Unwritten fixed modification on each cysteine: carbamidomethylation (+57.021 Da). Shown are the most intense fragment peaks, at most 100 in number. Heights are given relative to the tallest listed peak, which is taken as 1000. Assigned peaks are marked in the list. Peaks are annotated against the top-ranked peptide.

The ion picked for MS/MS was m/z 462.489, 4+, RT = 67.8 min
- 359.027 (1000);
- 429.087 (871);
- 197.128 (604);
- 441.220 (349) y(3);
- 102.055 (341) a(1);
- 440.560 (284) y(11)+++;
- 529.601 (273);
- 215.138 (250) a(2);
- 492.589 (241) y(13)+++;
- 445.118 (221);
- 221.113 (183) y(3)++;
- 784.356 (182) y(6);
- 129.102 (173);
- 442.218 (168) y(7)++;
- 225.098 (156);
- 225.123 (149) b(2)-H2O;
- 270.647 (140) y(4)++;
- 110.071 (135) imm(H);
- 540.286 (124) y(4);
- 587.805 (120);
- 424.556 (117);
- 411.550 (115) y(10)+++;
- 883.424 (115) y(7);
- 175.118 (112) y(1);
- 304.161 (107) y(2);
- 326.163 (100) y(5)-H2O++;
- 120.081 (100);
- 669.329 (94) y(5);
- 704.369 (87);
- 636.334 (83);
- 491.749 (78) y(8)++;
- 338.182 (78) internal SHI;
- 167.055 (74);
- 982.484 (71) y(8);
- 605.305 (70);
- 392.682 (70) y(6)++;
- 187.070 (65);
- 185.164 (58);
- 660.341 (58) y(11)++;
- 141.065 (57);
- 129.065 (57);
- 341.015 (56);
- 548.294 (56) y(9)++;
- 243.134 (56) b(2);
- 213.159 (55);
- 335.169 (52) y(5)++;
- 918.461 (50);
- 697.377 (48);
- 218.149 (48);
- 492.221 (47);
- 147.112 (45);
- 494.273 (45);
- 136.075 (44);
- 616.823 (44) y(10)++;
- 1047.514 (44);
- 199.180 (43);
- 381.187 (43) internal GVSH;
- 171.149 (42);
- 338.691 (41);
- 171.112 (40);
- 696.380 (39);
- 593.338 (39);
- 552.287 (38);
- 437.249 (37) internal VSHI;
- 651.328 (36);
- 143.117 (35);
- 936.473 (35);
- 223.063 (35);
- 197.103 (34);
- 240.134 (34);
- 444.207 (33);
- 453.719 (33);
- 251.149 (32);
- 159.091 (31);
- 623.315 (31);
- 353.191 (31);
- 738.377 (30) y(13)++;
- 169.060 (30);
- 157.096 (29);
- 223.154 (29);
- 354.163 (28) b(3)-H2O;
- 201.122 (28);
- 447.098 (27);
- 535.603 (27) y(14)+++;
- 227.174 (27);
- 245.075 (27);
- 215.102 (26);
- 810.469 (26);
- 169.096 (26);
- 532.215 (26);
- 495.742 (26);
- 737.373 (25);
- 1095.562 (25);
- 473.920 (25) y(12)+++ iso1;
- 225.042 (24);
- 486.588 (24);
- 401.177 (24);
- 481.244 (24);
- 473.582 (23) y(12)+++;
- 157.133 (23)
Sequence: ELEGVSHIVVDEVHER [99%]
Molecular formula: C79H127N23O28
Calculated monoisotopic mass: 1845.9221 Da
Share of listed intensity explained: 40%
Bond coverage: 14 of 15
Precursor neutral mass: 1845.927 Da
Order not fixed by the main ion series: E1-L2

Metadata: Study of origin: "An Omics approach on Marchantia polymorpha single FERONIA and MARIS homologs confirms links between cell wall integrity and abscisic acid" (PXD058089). Source organism: Marchantia polymorpha. Sample conditions: run type: fraction series; material: thallus with rhizoids; pooled conditions: Tak-1, Tak-2, Mpfer-1, Mpmri-1; extract: strong cation exchange fractionation; fraction: SCX fraction 8. For digestion, trypsin was used. The measurements used Q Exactive Plus as the mass spectrometer and HCD for fragmentation.